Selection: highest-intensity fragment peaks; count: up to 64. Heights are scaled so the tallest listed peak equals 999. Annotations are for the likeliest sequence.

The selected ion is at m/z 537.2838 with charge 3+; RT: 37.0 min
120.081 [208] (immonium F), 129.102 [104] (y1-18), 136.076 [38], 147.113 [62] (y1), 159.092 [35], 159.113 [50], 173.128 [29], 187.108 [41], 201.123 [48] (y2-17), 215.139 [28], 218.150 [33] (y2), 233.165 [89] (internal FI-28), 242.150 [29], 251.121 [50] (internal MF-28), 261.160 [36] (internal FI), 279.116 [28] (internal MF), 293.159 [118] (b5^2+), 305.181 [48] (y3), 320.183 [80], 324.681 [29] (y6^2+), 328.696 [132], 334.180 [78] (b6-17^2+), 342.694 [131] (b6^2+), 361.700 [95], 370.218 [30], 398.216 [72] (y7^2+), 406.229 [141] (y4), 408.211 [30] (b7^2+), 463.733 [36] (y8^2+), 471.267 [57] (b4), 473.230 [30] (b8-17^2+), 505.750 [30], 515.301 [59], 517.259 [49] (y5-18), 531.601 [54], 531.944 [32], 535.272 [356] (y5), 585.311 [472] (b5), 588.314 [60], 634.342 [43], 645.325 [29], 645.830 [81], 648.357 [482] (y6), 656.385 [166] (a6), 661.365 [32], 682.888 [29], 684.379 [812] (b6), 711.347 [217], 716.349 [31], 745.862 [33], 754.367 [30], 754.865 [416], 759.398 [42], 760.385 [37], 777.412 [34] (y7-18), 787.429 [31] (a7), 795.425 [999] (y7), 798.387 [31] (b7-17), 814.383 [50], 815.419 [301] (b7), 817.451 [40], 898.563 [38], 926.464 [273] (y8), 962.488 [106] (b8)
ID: SRNLNVMFIETSAK (prob. 99%)
PTMs: none; Calculated mass: 1608.8294 Da; Explained intensity: 74%; Cleavages seen: 10 of 13; Precursor neutral mass: 1608.830 Da; Residues the ladder does not order: S1-L4

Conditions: Recorded for this sample: run type: standard. Fragmentation by HCD. The peptides are synthetic standards.